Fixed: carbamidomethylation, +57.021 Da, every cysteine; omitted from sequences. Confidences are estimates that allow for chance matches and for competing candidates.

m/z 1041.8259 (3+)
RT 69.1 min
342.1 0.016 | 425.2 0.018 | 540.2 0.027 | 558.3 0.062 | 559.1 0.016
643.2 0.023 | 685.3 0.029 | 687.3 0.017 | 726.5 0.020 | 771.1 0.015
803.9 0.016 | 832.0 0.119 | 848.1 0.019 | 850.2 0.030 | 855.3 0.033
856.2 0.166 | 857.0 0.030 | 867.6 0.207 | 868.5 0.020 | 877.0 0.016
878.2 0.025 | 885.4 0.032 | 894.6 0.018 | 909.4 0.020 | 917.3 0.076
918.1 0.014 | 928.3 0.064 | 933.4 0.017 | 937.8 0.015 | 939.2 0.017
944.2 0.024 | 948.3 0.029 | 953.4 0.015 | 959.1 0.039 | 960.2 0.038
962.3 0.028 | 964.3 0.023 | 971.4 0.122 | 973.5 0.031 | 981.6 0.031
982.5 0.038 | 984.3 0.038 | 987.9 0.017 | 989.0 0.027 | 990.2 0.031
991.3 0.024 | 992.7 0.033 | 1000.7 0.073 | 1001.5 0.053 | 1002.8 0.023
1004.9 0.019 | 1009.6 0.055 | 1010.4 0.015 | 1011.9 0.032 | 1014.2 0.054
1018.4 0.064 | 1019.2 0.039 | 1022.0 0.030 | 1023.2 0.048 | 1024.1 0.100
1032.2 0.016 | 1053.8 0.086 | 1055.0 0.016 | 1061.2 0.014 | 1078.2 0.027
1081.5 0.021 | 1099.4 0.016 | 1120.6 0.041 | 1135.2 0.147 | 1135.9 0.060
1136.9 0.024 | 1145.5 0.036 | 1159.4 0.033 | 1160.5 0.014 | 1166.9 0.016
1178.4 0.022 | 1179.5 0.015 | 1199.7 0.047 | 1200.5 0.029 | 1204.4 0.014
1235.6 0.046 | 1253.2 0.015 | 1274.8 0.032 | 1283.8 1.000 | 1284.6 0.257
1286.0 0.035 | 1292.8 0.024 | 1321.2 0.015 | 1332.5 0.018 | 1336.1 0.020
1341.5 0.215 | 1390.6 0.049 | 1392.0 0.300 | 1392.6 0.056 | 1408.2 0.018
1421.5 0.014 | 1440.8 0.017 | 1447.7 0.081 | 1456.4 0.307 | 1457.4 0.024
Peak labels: 685.3: y6 | 832.0: y14^2 | 867.6: y15^2 +A | 973.5: y17^2 +IV | 1053.8: y18^2 +C | 1135.2: y19^2 +Y | 1199.7: y20^2 +E | 1283.8: y22^2 +PA | 856.2: y22^3 | 1341.5: y23^2 +D | 1392.0: y24^2 +T | 1456.4: y25^2 +E | 971.4: y25^3 | 558.3: b5 | 855.3: b8 +PAE | 1018.4: b9 +Y | 1178.4: b10 +C | 1390.6: b12 +IV | 540.2: b5-18 | 559.1: b5 isotope | 1019.2: b9 isotope | 1179.5: b10 isotope
Match: VIETDPAEYCIVAPDTEIFCDGEPVKR
Match confidence: 99%
Backbone bonds with an ion: 11 of 26
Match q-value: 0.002
Observed mass: 3122.456 Da
Residues whose order the peaks leave open: V1-I2, P6-A7, I11-V12, P14-D21, G22-R27

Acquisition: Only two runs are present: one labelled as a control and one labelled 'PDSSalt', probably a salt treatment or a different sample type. Protein cleavage by trypsin. Ions fragmented via CID. Low-resolution MS/MS; allow 0.5 m/z on fragment masses.